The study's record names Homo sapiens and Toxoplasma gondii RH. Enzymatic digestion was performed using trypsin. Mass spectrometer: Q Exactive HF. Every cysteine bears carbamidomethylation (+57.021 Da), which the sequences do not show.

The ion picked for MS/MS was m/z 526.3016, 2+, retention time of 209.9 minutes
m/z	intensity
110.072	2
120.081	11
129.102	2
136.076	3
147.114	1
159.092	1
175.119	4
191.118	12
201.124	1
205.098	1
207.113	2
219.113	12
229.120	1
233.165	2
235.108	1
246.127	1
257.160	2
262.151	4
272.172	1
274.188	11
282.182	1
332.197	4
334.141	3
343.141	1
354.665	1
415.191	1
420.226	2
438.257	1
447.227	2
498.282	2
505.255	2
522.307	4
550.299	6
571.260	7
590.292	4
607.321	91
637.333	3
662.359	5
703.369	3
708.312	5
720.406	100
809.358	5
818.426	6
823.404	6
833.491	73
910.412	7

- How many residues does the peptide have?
  9 residues long.

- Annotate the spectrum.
  120.081 → imm(F)
175.119 → y1
191.118 → a2
201.124 → internal EV-CO
205.098 → internal GF
219.113 → b2
229.120 → internal EV
257.160 → y2-NH3
274.188 → y2
332.197 → b3
334.141 → internal GFE
447.227 → internal LGFE
550.299 → y4
590.292 → y5-NH3
607.321 → y5
720.406 → y6
833.491 → y7

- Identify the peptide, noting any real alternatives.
  AFLLGFEVR
Confidence in the match: 99%

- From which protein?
  Pre-rRNA-processing protein PNO1 (BN1205_087040, B9Q2D7, Toxoplasma gondii), residues 182 to 190.

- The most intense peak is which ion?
  The signal at m/z 720.406 corresponds to y6, namely the last 6 residues (LGFEVR), charge 1+.

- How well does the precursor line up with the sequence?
  m/z calculated: 526.3004. Resulting error: +2.3 ppm.